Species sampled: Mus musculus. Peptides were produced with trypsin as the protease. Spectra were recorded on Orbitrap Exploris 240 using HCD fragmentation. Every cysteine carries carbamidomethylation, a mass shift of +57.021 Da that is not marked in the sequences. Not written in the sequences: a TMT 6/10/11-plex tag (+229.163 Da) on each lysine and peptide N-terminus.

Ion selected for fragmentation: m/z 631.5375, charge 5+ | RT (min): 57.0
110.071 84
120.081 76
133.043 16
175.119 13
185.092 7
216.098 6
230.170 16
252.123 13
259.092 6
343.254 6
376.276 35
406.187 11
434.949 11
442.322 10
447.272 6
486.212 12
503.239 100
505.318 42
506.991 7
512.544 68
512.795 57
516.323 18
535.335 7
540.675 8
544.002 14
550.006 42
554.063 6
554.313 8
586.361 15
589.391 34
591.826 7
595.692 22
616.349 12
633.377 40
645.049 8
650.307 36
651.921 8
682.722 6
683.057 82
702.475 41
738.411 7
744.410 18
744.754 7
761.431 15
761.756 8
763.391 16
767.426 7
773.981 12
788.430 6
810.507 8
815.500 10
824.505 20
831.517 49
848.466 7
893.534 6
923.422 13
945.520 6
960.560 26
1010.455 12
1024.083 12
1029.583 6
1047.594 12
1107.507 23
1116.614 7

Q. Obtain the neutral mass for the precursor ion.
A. 3152.651 Da [(m/z − 1.00728) × 5].

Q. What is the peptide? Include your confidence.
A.
1) TKGKEAPFTHFDPSCLFPACR | 99%

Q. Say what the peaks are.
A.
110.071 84 imm. H
120.081 76 imm. F
133.043 16 imm. C(cam)
175.119 13 y1
185.092 7 internal-PS
216.098 6 n/a
230.170 16 cleaved tag
252.123 13 y4^2
259.092 6 n/a
343.254 6 n/a
376.276 35 n/a
406.187 11 y3
434.949 11 b6^3
442.322 10 n/a
447.272 6 n/a
486.212 12 y4-NH3
503.239 100 y4
505.318 42 n/a
506.991 7 n/a
512.544 68 n/a
512.795 57 n/a
516.323 18 b8^3
535.335 7 n/a
540.675 8 n/a
544.002 14 n/a
550.006 42 b9^3
554.063 6 n/a
554.313 8 n/a
586.361 15 n/a
589.391 34 n/a
591.826 7 n/a
595.692 22 b10^3
616.349 12 n/a
633.377 40 n/a
645.049 8 n/a
650.307 36 y5
651.921 8 b6^2
682.722 6 n/a
683.057 82 b12^3
702.475 41 n/a
738.411 7 n/a
744.410 18 n/a
744.754 7 n/a
761.431 15 n/a
761.756 8 n/a
763.391 16 y6
767.426 7 n/a
773.981 12 b8^2
788.430 6 n/a
810.507 8 n/a
815.500 10 b9-H2O^2
824.505 20 b9^2
831.517 49 n/a
848.466 7 n/a
893.534 6 n/a
923.422 13 y7
945.520 6 n/a
960.560 26 n/a
1010.455 12 y8
1024.083 12 b12^2
1029.583 6 n/a
1047.594 12 n/a
1107.507 23 y9
1116.614 7 n/a
Probably mixed in: IVFLEESSQQEK/3 at m/z 632.36, with y1 376.276, b2 442.322, y2 505.318, b3 589.391, y3 633.377, b4 702.475, y4 761.431, b5 831.517, y5 848.466, b6 960.560, b7 1047.594